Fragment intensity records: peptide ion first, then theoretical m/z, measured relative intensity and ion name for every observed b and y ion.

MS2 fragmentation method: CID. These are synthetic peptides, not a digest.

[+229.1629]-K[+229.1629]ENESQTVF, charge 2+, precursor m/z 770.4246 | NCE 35
picco 480.282: 130 = b4++,
picco 523.798: 90 = b5++,
picco 581.293: 60 = y5,
picco 587.428: 50 = b1,
picco 587.827: 559 = b6++,
picco 638.351: 999 = b7++,
picco 687.885: 939 = b8++,
picco 710.336: 20 = y6,
picco 716.471: 150 = b2,
picco 830.514: 20 = b3,
picco 959.556: 60 = b4,
picco 1046.588: 40 = b5,
picco 1174.647: 70 = b6,
picco 1275.694: 20 = b7

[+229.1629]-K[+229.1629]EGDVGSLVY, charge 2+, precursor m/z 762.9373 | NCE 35
picco 494.297: 50 = b5++,
picco 522.808: 60 = b6++,
picco 566.324: 440 = b7++,
picco 587.428: 20 = b1,
picco 622.866: 999 = b8++,
picco 637.356: 20 = y6,
picco 672.400: 829 = b9++,
picco 716.471: 20 = b2,
picco 888.519: 90 = b4,
picco 987.588: 30 = b5,
picco 1044.609: 20 = b6,
picco 1131.641: 20 = b7,
picco 1244.725: 20 = b8

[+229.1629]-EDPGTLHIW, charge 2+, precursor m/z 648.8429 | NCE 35
picco 318.181: 40 = y2,
picco 359.213: 10 = b1,
picco 455.240: 40 = y3,
picco 474.240: 569 = b2,
picco 490.256: 999 = b7++,
picco 546.798: 669 = b8++,
picco 568.324: 20 = y4,
picco 571.292: 10 = b3,
picco 628.314: 20 = b4,
picco 729.362: 30 = b5,
picco 823.446: 290 = y7,
picco 842.446: 260 = b6,
picco 979.505: 80 = b7

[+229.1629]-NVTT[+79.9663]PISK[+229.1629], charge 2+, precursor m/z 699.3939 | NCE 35
picco 344.213: 60 = b1,
picco 376.276: 150 = y1,
picco 443.282: 100 = b2,
picco 463.308: 90 = y2,
picco 527.791: 60 = y7++,
picco 544.329: 70 = b3,
picco 576.392: 20 = y3,
picco 673.445: 999 = y4,
picco 725.343: 20 = b4,
picco 854.459: 10 = y5,
picco 935.480: 60 = b6,
picco 955.506: 40 = y6,
picco 1022.512: 30 = b7,
picco 1054.575: 40 = y7

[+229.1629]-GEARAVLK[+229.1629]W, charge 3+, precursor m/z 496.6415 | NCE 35
picco 205.097: 20 = y1,
picco 287.192: 10 = b1,
picco 322.190: 130 = b4++,
picco 357.708: 20 = b5++,
picco 387.757: 10 = y4++,
picco 407.243: 30 = b6++,
picco 416.234: 430 = b2,
picco 463.785: 20 = b7++,
picco 487.271: 70 = b3,
picco 536.845: 999 = y7++,
picco 562.355: 140 = y2,
picco 601.366: 20 = y8++,
picco 642.414: 20 = b8++,
picco 675.439: 120 = y3,
picco 774.508: 40 = y4,
picco 845.545: 60 = y5

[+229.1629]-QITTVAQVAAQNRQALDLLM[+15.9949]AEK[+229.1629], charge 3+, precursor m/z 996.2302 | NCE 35
picco 358.229: 91 = b1,
picco 376.276: 272 = y1,
picco 471.313: 182 = b2,
picco 572.361: 182 = b3,
picco 576.355: 91 = y3,
picco 673.408: 91 = b4,
picco 772.477: 182 = b5,
picco 805.962: 182 = b13++,
picco 836.475: 91 = y5,
picco 843.514: 182 = b6,
picco 869.992: 182 = b14++,
picco 887.988: 272 = y13++,
picco 905.510: 999 = b15++,
picco 923.506: 91 = y14++,
picco 949.559: 545 = y6,
picco 959.025: 908 = y15++,
picco 962.052: 363 = b16++,
picco 971.572: 545 = b7,
picco 1019.566: 818 = b17++,
picco 1064.586: 91 = y7,
picco 1070.641: 91 = b8,
picco 1072.588: 91 = y17++,
picco 1076.108: 272 = b18++,
picco 1108.107: 182 = y18++,
picco 1132.650: 272 = b19++,
picco 1141.678: 182 = b9,
picco 1157.641: 91 = y19++,
picco 1212.715: 91 = b10,
picco 1258.689: 182 = y21++,
picco 1306.207: 182 = b22++,
picco 1315.231: 272 = y22++

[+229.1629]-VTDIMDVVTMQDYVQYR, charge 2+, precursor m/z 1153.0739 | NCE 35
picco 329.239: 41 = b1,
picco 430.286: 61 = b2,
picco 466.241: 20 = y3,
picco 545.313: 734 = b3,
picco 565.309: 41 = y4,
picco 658.397: 285 = b4,
picco 728.373: 693 = y5,
picco 789.438: 204 = b5,
picco 843.400: 122 = y6,
picco 904.465: 999 = b6,
picco 971.458: 184 = y7,
picco 988.958: 82 = y16++,
picco 1003.533: 408 = b7,
picco 1102.499: 632 = y8,
picco 1203.649: 449 = b9,
picco 1302.615: 306 = y10,
picco 1334.690: 41 = b10,
picco 1401.683: 571 = y11,
picco 1462.748: 61 = b11,
picco 1516.710: 184 = y12,
picco 1577.775: 265 = b12,
picco 1647.750: 184 = y13,
picco 1740.839: 41 = b13,
picco 1760.835: 265 = y14,
picco 1839.907: 41 = b14,
picco 1875.862: 41 = y15,
picco 1967.966: 20 = b15,
picco 1976.909: 122 = y16

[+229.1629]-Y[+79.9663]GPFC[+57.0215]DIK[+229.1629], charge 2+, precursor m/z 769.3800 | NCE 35
picco 376.276: 330 = y1,
picco 473.200: 150 = b1,
picco 489.360: 999 = y2,
picco 530.221: 60 = b2,
picco 533.284: 10 = y7++,
picco 604.387: 80 = y3,
picco 627.274: 10 = b3,
picco 764.417: 10 = y4,
picco 774.343: 30 = b4,
picco 911.486: 10 = y5,
picco 934.373: 50 = b5,
picco 1008.539: 80 = y6,
picco 1049.400: 889 = b6,
picco 1065.560: 190 = y7,
picco 1162.484: 180 = b7

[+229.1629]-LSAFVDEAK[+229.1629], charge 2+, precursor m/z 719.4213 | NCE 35
picco 343.254: 250 = b1,
picco 376.276: 210 = y1,
picco 430.286: 230 = b2,
picco 447.313: 430 = y2,
picco 501.323: 280 = b3,
picco 576.355: 969 = y3,
picco 648.392: 410 = b4,
picco 691.382: 400 = y4,
picco 747.460: 250 = b5,
picco 790.451: 300 = y5,
picco 862.487: 999 = b6,
picco 937.519: 320 = y6,
picco 991.530: 300 = b7,
picco 1008.556: 190 = y7,
picco 1062.567: 140 = b8,
picco 1095.588: 519 = y8

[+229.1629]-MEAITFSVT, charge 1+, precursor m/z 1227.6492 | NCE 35
picco 361.211: 13 = b1,
picco 490.253: 156 = b2,
picco 561.290: 221 = b3,
picco 674.374: 311 = b4,
picco 775.422: 272 = b5,
picco 922.491: 324 = b6,
picco 1009.523: 545 = b7,
picco 1108.591: 999 = b8

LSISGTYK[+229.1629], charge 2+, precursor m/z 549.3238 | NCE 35
picco 201.123: 90 = b2,
picco 314.207: 50 = b3,
picco 349.208: 20 = y4++,
picco 376.276: 909 = y1,
picco 392.724: 50 = y5++,
picco 401.239: 280 = b4,
picco 449.266: 799 = y6++,
picco 458.261: 70 = b5,
picco 492.782: 160 = y7++,
picco 539.339: 669 = y2,
picco 559.309: 40 = b6,
picco 640.387: 470 = y3,
picco 697.408: 849 = y4,
picco 722.372: 100 = b7,
picco 784.440: 999 = y5,
picco 897.524: 70 = y6,
picco 984.556: 10 = y7

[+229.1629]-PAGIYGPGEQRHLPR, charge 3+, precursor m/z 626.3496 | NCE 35
picco 272.172: 100 = y2,
picco 398.260: 100 = b2,
picco 403.741: 799 = y6++,
picco 455.282: 100 = b3,
picco 522.315: 399 = y4,
picco 545.299: 200 = y9++,
picco 568.366: 399 = b4,
picco 573.810: 999 = y10++,
picco 655.342: 200 = y11++,
picco 678.416: 200 = y5,
picco 711.884: 100 = y12++,
picco 731.429: 300 = b5,
picco 740.394: 200 = y13++,
picco 746.897: 399 = b12++,
picco 775.913: 300 = y14++,
picco 788.450: 300 = b6,
picco 803.439: 599 = b13++,
picco 851.965: 500 = b14++,
picco 1071.567: 200 = b9

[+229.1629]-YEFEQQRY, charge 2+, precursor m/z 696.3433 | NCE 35
picco 338.182: 30 = y2,
picco 362.175: 30 = y5++,
picco 393.234: 190 = b1,
picco 466.241: 50 = y3,
picco 500.230: 20 = y7++,
picco 522.276: 410 = b2,
picco 594.299: 410 = y4,
picco 605.806: 999 = b7++,
picco 669.345: 300 = b3,
picco 723.342: 90 = y5,
picco 798.387: 729 = b4,
picco 870.410: 360 = y6,
picco 926.446: 270 = b5,
picco 999.453: 230 = y7,
picco 1054.504: 190 = b6